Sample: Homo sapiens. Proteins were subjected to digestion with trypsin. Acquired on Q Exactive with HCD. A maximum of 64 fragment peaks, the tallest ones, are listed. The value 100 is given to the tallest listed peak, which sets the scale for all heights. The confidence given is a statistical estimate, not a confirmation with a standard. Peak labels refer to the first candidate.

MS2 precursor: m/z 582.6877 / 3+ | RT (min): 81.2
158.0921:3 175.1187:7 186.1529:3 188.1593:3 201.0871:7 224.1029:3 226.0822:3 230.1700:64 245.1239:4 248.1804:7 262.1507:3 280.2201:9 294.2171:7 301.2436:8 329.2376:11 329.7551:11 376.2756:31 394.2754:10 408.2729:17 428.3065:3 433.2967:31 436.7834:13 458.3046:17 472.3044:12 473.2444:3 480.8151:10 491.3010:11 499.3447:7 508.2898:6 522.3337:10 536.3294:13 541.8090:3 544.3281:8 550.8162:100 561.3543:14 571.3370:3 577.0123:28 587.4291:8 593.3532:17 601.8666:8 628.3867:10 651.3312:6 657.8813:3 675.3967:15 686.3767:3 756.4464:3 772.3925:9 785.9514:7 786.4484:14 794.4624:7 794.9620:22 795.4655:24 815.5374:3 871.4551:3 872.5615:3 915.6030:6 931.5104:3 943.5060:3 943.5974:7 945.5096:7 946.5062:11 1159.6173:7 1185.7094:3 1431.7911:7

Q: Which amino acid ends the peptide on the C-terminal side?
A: Lysine, K.

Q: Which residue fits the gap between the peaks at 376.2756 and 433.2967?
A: A residue mass of 57.0215, that of glycine (G), matches the observed gap of 57.0211.

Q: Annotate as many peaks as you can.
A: 230.1700 is whole tag | 294.2171 is b1++ | 376.2756 is y1 | 408.2729 is b3++ | 433.2967 is y2 | 436.7834 is b4++ | 472.3044 is b5++ | 536.3294 is b6++ | 544.3281 is y3-NH3 | 561.3543 is y3 | 577.0123 is parent-NH3+++ | 587.4291 is b1 | 593.3532 is b7++ | 675.3967 is y4 | 815.5374 is b3 | 872.5615 is b4 | 915.6030 is a5 | 931.5104 is y7 | 943.5974 is b5 | 1159.6173 is y9 | 1185.7094 is b7

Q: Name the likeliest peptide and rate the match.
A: [+229.1629]-K[+229.1629]VEGAQNQGK[+229.1629]
Probability: 99%

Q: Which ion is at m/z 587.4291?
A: The identity of the m/z 587.4291 peak is b1: the first residue (K), charge 1+.